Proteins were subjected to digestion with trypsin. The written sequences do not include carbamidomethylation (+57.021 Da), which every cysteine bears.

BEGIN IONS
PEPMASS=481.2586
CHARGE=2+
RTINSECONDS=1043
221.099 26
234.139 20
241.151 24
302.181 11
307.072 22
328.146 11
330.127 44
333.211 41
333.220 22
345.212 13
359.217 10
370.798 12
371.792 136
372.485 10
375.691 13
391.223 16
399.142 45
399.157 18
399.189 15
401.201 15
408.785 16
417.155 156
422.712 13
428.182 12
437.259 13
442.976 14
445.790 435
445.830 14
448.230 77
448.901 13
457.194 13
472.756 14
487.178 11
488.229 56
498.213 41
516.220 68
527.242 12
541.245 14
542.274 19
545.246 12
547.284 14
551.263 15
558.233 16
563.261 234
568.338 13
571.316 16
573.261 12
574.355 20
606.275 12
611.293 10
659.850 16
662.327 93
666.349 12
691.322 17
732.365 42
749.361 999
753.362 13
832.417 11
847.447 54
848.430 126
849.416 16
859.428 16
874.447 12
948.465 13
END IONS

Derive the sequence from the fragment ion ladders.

The precursor, m/z 481.2586 with charge state 2+, has neutral mass 960.503 Da.

With water plus a proton (19.018) as the starting point, the y ladder from the C-terminus reads:
y2 234.139: +215.121 = a gap that may be K + S (this step gives no order)
y3 333.211: +99.072 = V
y4 448.230: +115.019 = D
y5 563.261: +115.031 = D
y6 662.327: +99.066 = V
y7 749.361: +87.034 = S
y8 848.430: +99.069 = V
Step from the final y ion to the whole peptide (MH+): 113.08 = L/I

The steps fix LVSVDDV[gap 215.121], where a mass stands for residues that they leave open. Mass does not tell L from I, so L stands for either.

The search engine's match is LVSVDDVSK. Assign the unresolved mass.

215.121: SK, 215.127 by calculation
Calculated mass 960.513 Da; observed 960.503 Da.

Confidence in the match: 0.99
Peak labels:
y2+: 234.139
VDD internal: 330.127
y3+: 333.211
VSVD internal: 401.201
SVDD internal: 417.155
y4+: 448.230
y5-H2O+: 545.246
y5+: 563.261
b6-H2O+: 611.293
y6+: 662.327
y7+: 749.361
y8+: 848.430